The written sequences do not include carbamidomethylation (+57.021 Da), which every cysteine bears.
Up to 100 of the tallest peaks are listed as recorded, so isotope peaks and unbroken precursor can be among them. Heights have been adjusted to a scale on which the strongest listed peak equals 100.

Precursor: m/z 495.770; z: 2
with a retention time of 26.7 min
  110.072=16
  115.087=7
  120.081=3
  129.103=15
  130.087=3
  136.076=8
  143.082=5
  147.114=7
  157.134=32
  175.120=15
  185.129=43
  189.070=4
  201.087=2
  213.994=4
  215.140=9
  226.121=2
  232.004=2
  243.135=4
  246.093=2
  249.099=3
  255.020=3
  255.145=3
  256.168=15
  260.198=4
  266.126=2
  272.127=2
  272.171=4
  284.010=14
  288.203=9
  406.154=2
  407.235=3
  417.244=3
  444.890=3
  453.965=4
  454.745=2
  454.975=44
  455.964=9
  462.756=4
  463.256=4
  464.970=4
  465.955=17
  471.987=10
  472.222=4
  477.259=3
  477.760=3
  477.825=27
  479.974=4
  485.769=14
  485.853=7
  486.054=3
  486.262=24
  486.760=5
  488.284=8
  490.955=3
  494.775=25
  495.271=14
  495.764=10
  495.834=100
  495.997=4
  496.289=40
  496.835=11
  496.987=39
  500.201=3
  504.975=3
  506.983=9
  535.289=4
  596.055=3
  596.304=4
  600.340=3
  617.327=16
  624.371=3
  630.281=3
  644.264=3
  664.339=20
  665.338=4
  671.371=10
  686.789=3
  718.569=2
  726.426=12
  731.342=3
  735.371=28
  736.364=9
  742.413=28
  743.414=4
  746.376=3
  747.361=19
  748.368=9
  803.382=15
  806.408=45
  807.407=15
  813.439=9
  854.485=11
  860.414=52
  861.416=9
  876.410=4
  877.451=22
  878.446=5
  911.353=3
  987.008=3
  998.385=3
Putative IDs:
1. LAAAEQM(+15.99)LK - 99%
Modifications: oxidation on M7; Elemental formula: C42H75N11O14S; Monoisotopic mass: 989.5216 Da; Backbone bonds with an ion: 8 of 8; Measured neutral mass: 989.525 Da; Residues the ladder does not order: none
Assignments: {"129.103": "y1-H2O", "130.087": "y1-NH3", "147.114": "y1", "157.134": "a2", "185.129": "b2", "256.168": "b3", "260.198": "y2", "272.127": "internal-AAE", "407.235": "y3", "535.289": "y4", "600.340": "y5-CH4SO", "664.339": "y5", "665.338": "y5+i", "671.371": "y6-CH4SO", "731.342": "b7", "735.371": "y6", "742.413": "y7-CH4SO", "743.414": "y7-CH4SO+i", "806.408": "y7", "807.407": "y7+i", "860.414": "y8-NH3", "861.416": "y8-NH3+i", "877.451": "y8"}

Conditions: The sample analysed here came from Homo sapiens. Note that fragmentation was by HCD.